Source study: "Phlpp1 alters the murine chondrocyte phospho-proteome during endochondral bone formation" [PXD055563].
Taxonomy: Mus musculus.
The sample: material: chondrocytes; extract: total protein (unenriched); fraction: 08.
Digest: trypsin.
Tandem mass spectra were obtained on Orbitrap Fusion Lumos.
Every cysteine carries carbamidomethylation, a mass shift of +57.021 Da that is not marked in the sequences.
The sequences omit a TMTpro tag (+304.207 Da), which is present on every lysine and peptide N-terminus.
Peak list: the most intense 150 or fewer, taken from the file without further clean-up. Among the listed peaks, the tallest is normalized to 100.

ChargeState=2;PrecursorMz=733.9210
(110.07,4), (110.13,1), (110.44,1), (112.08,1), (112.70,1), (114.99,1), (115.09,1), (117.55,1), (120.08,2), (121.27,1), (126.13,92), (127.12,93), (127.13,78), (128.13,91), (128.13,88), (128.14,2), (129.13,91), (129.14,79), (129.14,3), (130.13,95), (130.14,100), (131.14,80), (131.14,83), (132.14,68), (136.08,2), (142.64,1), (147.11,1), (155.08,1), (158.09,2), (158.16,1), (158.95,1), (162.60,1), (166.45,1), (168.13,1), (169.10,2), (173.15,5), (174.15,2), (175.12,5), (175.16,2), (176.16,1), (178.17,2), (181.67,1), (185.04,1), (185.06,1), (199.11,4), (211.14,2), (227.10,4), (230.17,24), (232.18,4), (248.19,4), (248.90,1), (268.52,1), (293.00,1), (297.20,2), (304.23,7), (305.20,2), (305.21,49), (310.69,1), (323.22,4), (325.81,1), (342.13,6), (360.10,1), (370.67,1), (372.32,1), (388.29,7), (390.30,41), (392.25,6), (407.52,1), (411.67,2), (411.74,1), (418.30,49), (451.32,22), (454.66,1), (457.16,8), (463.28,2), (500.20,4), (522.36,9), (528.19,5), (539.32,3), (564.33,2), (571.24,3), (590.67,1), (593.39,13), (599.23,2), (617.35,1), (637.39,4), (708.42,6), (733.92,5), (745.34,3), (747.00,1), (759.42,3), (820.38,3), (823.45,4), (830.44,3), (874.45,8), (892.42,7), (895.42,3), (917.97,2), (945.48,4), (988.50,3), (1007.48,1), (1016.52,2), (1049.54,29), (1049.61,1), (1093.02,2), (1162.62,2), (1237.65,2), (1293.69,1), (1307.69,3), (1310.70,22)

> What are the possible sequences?
LPEDDAAK
ID confidence: 0.99

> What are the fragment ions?
126.13 tag reporter | 127.12 tag reporter | 127.13 tag reporter | 128.13 tag reporter | 128.13 tag reporter | 128.14 tag reporter | 129.13 tag reporter | 129.14 tag reporter | 129.14 tag reporter | 130.13 tag reporter | 130.14 tag reporter | 131.14 tag reporter | 131.14 tag reporter | 132.14 tag reporter | 199.11 int(PE-CO) | 227.10 int(PE) | 305.21 cleaved tag | 342.13 int(PED) | 360.10 int(EDD) | 390.30 a1 | 418.30 b1 | 451.32 y1 | 457.16 int(PEDD) | 522.36 y2 | 528.19 int(PEDDA) | 593.39 y3 | 599.23 int(PEDDAA) | 708.42 y4 | 733.92 precursor²⁺ | 759.42 b4 | 823.45 y5 | 874.45 b5 | 945.48 b6 | 1016.52 b7 | 1049.54 y7

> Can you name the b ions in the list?
b1, b4, b5, b6 and b7.

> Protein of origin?
Polypeptide N-acetylgalactosaminyltransferase 5 (Galnt5, Q8C102), residues 294 to 301.

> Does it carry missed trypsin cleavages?
Zero missed sites.

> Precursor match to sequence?
We calculate m/z 733.9210, so the error is +0.1 ppm.